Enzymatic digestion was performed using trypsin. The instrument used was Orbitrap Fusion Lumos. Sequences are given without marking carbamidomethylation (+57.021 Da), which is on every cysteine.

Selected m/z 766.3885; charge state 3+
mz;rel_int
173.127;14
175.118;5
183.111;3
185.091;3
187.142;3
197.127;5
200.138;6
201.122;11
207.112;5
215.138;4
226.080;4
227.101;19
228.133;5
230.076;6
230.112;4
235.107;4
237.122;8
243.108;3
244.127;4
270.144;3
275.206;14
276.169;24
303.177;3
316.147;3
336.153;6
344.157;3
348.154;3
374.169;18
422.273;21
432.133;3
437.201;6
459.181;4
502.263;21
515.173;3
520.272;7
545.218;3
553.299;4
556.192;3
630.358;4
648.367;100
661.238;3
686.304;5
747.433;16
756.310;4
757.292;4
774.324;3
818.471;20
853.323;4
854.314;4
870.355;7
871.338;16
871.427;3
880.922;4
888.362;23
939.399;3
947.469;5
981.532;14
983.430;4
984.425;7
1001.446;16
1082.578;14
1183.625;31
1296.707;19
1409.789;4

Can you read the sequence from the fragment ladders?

The neutral mass is 2296.144 Da for the 3+ precursor at m/z 766.3885.

y ions, from the C-terminus, starting at water plus a proton (19.018):
y2 275.206: +256.188 = maybe K + K
y3 422.273: +147.067 = F
y5 648.367: +226.094 = tentatively E + P, order unknown
y6 747.433: +99.066 = V
y7 818.471: +71.038 = A
y8 981.532: +163.061 = Y
y9 1082.578: +101.046 = T
y10 1183.625: +101.047 = T
y11 1296.707: +113.082 = L/I
y12 1409.789: +113.082 = L/I
From the final y ion to the full peptide (MH+): 887.36 = unidentified residues

b ions in order from the N-terminus, measured from a proton (1.007):
b2 201.122: +200.115 = tentatively L/I + S, or T + V, order unknown
b3 316.147: +115.025 = D
b5 545.218: +229.071 = tentatively D + N, order unknown
b7 774.324: +229.106 = tentatively Q + T, order unknown
b8 888.362: +114.038 = N
b9 1001.446: +113.084 = L/I

These steps get as far as (200.115 Da)D(229.071 Da)(229.106 Da)NLLTTYAV(226.094 Da)F(256.188 Da), leaving the gaps open. Each L may be isoleucine.

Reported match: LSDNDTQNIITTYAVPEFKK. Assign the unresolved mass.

200.115: LS, 200.116 by calculation
229.071: ND, 229.070 by calculation
229.106: TQ, 229.106 by calculation
226.094: PE, 226.095 by calculation
256.188: KK, 256.190 by calculation
Peptide mass: 2296.159 Da (calculated).

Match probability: 0.99
Peak identities: a2 at 173.127, b2-H2O at 183.111, int(IT-CO) at 187.142, int(VP) at 197.127, int(NI-CO) at 200.138, b2 at 201.122, int(YA-CO) at 207.112, int(IT) at 215.138, int(PE) at 227.101, int(NI) at 228.133, int(DN) at 230.076, int(TQ) at 230.112, int(YA) at 235.107, int(QN) at 243.108, y2 at 275.206, int(FK) at 276.169, b3 at 316.147, int(TYA) at 336.153, int(PEF) at 374.169, y3 at 422.273, int(SDND) at 432.133, int(TTYA) at 437.201, int(NDTQ) at 459.181, int(PEFK) at 502.263, b5 at 545.218, y5-H2O at 630.358, y5 at 648.367, y6 at 747.433, b7-H2O at 756.310, b7-NH3 at 757.292, b7 at 774.324, y7 at 818.471, b8-H2O at 870.355, b8-NH3 at 871.338, b8 at 888.362, y8 at 981.532, b9-H2O at 983.430, b9-NH3 at 984.425, b9 at 1001.446, y9 at 1082.578, y10 at 1183.625, y11 at 1296.707, y12 at 1409.789